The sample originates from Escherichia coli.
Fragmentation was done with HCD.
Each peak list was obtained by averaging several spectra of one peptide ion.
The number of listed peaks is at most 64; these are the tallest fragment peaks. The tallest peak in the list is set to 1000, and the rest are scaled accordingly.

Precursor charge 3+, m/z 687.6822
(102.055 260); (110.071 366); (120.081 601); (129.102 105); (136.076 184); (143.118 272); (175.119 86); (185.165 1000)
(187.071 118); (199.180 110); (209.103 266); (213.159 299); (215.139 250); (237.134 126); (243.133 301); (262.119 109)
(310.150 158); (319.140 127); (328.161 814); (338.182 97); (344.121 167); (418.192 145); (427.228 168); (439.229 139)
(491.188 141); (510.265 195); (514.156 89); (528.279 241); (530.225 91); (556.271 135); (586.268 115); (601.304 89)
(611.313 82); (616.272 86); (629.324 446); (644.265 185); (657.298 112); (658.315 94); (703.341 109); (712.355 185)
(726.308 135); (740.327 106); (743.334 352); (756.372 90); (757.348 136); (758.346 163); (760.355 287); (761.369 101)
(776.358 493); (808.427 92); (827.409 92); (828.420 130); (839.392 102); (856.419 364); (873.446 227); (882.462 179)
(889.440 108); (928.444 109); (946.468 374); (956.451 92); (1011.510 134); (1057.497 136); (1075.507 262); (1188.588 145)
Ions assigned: 102.055 -> y1-H2O, 110.071 -> H immonium, 120.081 -> F immonium, 185.165 -> a2, 187.071 -> int EG, 209.103 -> int HA, 213.159 -> b2, 215.139 -> int IE-CO, 237.134 -> int VH, 243.133 -> int IE, 262.119 -> int NF, 310.150 -> y3-H2O, 319.140 -> int NFG, 328.161 -> y3, 338.182 -> int TVH, 344.121 -> int NDN, 427.228 -> y4, 439.229 -> int TTVH, 491.188 -> int NDNF, 510.265 -> y5-H2O, 528.279 -> y5, 556.271 -> b5, 611.313 -> y6-H2O, 629.324 -> y6, 703.341 -> b6, 712.355 -> y7-CH4SO, 743.334 -> b7-NH3, 758.346 -> y7-H2O, 760.355 -> b7, 761.369 -> b7 isotope, 776.358 -> y7, 856.419 -> b8-NH3, 873.446 -> b8, 882.462 -> y9-CH4SO, 889.440 -> y8, 928.444 -> y9-H2O, 946.468 -> y9, 1011.510 -> y10-CH4SO, 1057.497 -> y10-H2O, 1075.507 -> y10, 1188.588 -> y11
Rank 1: VINDNFGIIEGLM(ox)TTVHAT
P(correct): 99%
Modified residues: oxidation on M13 | Chemical formula: C90H145N23O30S | Monoisotopic mass: 2060.0248 Da | Protein match: Glyceraldehyde-3-phosphate dehydrogenase A (gapA, P0A9B2) | Species: Escherichia coli | Residues the ladder does not order: V1-I2, N3-N5, H17-T19